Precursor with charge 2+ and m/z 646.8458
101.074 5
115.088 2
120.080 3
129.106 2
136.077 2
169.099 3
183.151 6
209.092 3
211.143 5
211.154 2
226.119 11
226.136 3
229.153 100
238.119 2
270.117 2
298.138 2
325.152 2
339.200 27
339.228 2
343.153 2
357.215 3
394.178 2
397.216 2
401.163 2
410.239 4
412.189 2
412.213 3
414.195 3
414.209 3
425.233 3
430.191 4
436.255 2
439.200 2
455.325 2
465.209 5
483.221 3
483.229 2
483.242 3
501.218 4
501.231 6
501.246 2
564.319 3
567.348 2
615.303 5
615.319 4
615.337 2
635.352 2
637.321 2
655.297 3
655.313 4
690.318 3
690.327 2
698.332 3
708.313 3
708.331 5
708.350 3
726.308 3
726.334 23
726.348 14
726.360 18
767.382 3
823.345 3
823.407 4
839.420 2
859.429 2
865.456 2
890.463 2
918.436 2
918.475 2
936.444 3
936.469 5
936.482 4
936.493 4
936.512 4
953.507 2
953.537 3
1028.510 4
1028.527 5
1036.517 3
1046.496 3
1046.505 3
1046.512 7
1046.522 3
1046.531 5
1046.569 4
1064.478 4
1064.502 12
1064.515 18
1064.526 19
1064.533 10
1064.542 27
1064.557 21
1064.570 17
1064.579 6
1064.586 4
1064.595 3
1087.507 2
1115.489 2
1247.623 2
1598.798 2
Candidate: APTGSSPQPLQPL (confidence 99%)
Formula: C57H93N15O19 | Precursor mass error: -0.1 ppm | Intensity explained: 30% | Backbone bonds with an ion: 7 of 12 | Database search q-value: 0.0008 | From protein: Interleukin-2 receptor subunit beta (IL2RB, P14784) | Protein positions: 399-411 | Species: Homo sapiens | Observed mass: 1291.677 Da | Stretches of unproven order: A1-P2, T3-S5, P7-Q8, P12-L13
Fragment annotation:
229.153 y2
726.348 b8
1064.533 b11
501.231 b6
708.331 b8-H2O
1046.531 b11-H2O
211.143 y2-H2O
823.407 b9
430.191 internal PTGSS
936.482 b10
564.319 internal PQPLQ
414.195 b5
483.221 b6-H2O
169.099 b2
357.215 y3
918.475 b10-H2O
567.348 y5
436.255 internal PQPL

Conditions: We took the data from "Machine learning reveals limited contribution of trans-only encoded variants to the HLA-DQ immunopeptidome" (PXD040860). Sampled organism(s): Homo sapiens. HLA-DQ-bound peptides were purified with an HLA-DQ-specific antibody from 16 HLA-homozygous B lymphoblastoid cell lines covering 14 frequent HLA-DQ molecules. The data were used to train and evaluate a peptide presentation predictor and to test whether trans-only HLA-DQ alpha/beta variants contribute to the HLA-DQ immunopeptidome. Each cell line's eluate was fractionated by reversed-phase HPLC, and each fraction was run separately. Experimental condition: run type: fraction series; strain: IHW09090; material: HLA-homozygous B lymphoblastoid cells; medium: RPMI with 15% fetal bovine serum and sodium pyruvate; extract: HLA-DQ-bound peptides (SPVL3 antibody affinity eluate); fraction: RP-HPLC fraction 20. Digestion: none; peptides measured without protease treatment. Note that the instrument was TripleTOF 5600.